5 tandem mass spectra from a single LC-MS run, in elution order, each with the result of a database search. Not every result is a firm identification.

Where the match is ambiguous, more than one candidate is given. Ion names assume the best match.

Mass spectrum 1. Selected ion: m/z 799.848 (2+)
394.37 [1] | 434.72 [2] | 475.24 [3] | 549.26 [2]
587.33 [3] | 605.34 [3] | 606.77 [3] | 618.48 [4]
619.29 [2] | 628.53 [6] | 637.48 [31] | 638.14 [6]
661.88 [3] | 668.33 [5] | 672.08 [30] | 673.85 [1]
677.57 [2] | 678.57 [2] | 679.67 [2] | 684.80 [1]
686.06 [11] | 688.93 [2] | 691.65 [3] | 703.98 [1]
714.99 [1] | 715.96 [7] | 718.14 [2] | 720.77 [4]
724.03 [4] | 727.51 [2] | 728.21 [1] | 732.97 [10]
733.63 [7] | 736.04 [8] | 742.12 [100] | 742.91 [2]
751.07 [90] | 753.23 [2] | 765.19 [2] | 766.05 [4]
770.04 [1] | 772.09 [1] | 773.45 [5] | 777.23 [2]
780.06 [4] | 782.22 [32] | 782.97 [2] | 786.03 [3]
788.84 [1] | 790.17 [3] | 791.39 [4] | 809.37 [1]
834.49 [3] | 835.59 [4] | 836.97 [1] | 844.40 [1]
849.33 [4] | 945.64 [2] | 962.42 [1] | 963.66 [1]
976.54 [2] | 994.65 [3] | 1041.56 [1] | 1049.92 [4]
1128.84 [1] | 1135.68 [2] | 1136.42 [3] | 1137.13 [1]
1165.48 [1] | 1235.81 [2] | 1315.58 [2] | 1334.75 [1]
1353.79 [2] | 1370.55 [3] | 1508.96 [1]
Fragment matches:
y7+: 605.34
y8+: 733.63
y9+: 834.49
b9+: 994.65
y7-H2O+: 587.33
y14-H3PO4++: 672.08
b8-NH3+: 849.33
b6+ or y13++: 637.48
precursor-H3PO4++: 751.07
ID: ASS[Phospho]HSSQTQGGGSVTK
Confidence in the match: tentative
Not ruled out: ASSHS[Phospho]SQTQGGGSVTK [speculative]; ASSHSS[Phospho]QTQGGGSVTK [speculative]
Same sequence; the site is what is uncertain.
Organism: Homo sapiens

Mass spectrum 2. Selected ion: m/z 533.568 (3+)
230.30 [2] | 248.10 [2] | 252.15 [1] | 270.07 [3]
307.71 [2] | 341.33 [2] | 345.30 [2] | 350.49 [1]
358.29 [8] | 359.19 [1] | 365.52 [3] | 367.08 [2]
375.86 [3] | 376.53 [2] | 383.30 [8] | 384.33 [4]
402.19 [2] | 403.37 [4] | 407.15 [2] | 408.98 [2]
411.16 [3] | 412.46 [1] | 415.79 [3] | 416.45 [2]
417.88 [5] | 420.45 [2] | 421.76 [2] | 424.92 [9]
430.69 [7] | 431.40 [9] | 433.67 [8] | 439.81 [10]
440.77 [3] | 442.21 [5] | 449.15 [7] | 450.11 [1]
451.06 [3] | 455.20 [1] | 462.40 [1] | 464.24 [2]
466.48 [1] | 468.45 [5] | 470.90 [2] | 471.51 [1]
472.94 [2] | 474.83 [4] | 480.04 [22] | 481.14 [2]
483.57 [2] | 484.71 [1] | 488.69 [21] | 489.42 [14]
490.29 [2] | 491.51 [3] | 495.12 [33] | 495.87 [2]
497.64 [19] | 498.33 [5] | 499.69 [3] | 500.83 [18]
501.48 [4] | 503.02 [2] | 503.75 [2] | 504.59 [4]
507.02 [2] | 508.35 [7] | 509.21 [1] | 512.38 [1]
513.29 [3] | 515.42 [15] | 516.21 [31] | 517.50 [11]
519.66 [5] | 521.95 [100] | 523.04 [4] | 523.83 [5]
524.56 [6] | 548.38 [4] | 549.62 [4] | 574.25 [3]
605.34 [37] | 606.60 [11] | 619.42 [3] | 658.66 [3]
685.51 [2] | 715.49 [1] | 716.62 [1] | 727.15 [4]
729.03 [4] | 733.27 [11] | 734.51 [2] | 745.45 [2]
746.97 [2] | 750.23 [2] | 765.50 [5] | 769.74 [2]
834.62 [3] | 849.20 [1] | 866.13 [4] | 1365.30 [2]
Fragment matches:
y2+: 248.10
y6+: 548.38
y7+: 605.34
y8+: 733.27
y9+: 834.62
y9++: 417.88
b8++: 433.67
b9++: 497.64
y8-H2O++: 358.29
y11-H2O++: 516.21
b6-H3PO4++: 270.07
b8-H2O++: 424.92
b9-H2O++: 488.69
b10-H2O++: 517.50
b4+ or b7++: 383.30
precursor-H3PO4+++: 500.83
ID: ASSHS[Phospho]SQTQGGGSVTK
Confidence in the match: speculative
Not ruled out: AS[Phospho]SHSSQTQGGGSVTK [speculative]; ASS[Phospho]HSSQTQGGGSVTK [speculative]; ASSHSS[Phospho]QTQGGGSVTK [speculative]
Same sequence; the site is what is uncertain.
Organism: Homo sapiens

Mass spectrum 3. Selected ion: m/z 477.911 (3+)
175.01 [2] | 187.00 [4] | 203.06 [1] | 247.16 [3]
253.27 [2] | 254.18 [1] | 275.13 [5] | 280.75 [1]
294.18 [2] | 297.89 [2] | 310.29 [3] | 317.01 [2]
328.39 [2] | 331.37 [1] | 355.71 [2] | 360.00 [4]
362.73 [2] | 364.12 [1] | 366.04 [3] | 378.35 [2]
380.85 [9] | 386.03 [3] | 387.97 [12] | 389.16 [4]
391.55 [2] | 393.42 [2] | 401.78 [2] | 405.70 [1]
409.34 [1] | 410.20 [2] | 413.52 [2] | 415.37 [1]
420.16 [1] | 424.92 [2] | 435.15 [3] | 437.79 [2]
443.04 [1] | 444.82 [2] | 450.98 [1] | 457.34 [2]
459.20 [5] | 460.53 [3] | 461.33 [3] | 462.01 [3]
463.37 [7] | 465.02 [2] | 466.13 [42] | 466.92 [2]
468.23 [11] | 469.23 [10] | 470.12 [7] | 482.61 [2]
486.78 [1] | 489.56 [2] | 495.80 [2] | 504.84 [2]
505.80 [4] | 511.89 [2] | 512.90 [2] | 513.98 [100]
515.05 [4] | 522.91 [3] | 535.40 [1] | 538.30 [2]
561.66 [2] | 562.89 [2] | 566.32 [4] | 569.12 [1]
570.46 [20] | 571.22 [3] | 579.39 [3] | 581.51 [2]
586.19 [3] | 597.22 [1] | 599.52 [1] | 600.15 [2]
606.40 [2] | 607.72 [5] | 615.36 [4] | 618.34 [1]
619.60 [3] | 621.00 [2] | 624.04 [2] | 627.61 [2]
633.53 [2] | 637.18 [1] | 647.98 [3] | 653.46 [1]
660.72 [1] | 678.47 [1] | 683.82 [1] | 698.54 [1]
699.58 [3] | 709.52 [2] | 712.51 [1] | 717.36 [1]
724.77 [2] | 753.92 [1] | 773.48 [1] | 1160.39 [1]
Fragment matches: nothing assigned
ID: no confident match

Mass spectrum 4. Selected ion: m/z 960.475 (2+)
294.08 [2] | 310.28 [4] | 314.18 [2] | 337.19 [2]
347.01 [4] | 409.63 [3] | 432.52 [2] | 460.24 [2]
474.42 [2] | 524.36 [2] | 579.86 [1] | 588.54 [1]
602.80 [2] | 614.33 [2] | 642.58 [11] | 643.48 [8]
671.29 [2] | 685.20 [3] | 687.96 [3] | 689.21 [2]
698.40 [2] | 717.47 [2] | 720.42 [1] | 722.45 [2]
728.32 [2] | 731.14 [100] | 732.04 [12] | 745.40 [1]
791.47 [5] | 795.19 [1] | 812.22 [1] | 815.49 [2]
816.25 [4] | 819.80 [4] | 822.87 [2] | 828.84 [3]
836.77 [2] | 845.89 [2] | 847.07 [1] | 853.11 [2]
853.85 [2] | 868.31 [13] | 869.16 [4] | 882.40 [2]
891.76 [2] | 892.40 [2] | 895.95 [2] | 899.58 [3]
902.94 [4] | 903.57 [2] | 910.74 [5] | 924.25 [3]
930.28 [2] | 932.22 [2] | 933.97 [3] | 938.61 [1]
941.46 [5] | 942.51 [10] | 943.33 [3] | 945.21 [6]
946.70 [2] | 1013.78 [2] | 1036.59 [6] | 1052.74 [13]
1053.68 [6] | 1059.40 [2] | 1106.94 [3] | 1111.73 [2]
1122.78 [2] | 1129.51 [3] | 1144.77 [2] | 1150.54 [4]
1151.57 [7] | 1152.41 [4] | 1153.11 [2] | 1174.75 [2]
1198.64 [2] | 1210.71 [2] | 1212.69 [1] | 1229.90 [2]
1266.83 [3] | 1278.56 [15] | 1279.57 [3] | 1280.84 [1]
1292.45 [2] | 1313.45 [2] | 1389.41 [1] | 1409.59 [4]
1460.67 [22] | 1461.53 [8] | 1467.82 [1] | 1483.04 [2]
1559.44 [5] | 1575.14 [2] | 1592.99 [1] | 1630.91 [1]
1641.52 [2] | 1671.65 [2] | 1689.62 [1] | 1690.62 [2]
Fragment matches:
y10+: 1052.74
y11+: 1151.57
y14+: 1460.67
y14++: 731.14
y17++: 902.94
b3+: 347.01
b8+: 868.31
b11+: 1150.54
b12+: 1278.56
b16-NH3+: 1671.65
b8+ M+1: 869.16
y10+ M+1: 1053.68
y11+ M+1: 1152.41
b12+ M+1: 1279.57
y14+ M+1: 1461.53
ID: DC[+71.0371]GLPPDVPNAQPALEGR
Confidence in the match: good
Organism: Homo sapiens

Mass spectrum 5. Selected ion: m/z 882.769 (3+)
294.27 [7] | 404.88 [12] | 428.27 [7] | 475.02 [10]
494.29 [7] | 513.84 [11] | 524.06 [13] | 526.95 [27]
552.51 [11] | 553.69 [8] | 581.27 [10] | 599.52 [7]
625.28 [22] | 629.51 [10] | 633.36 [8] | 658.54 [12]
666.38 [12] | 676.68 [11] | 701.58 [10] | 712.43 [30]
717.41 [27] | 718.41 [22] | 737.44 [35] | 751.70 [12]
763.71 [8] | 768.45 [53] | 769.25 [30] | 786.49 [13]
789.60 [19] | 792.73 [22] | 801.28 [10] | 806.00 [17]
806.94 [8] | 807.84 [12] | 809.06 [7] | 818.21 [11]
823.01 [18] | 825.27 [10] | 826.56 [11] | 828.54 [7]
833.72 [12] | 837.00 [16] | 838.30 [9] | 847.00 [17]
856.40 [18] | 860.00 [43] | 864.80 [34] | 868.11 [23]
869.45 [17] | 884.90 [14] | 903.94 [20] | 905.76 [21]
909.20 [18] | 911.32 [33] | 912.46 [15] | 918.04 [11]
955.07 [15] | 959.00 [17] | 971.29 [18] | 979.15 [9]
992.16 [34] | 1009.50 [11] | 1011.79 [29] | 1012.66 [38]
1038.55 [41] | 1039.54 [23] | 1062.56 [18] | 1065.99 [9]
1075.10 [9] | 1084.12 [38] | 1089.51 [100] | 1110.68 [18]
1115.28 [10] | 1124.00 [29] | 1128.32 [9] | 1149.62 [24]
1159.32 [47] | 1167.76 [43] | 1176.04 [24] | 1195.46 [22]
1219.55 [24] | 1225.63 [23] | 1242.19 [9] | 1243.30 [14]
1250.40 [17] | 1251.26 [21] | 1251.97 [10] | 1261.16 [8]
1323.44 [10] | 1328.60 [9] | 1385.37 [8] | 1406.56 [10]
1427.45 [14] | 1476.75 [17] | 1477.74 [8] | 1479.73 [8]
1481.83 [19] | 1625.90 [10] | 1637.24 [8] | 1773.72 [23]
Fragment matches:
y5+: 599.52
y6+: 712.43
y9+: 1011.79
y10+: 1110.68
y11+: 1167.76
b11++: 625.28
b13+: 1479.73
b17++: 911.32
b18-H2O++: 959.00
ID: YDAMALGNHEFDN[Deamidated]GVEGLIEPLLK
Confidence in the match: tentative

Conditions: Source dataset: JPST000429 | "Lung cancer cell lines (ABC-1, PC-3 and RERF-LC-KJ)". The origin of the sample is Homo sapiens. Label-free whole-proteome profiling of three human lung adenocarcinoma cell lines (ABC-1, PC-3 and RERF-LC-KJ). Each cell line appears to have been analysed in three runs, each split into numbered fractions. Recorded for this sample: strain: ABC-1; material: cells; health: lung adenocarcinoma. Proteolysis: trypsin. Measured on LTQ Orbitrap (CID). Fragment masses are of low resolution, good to about 0.5 m/z.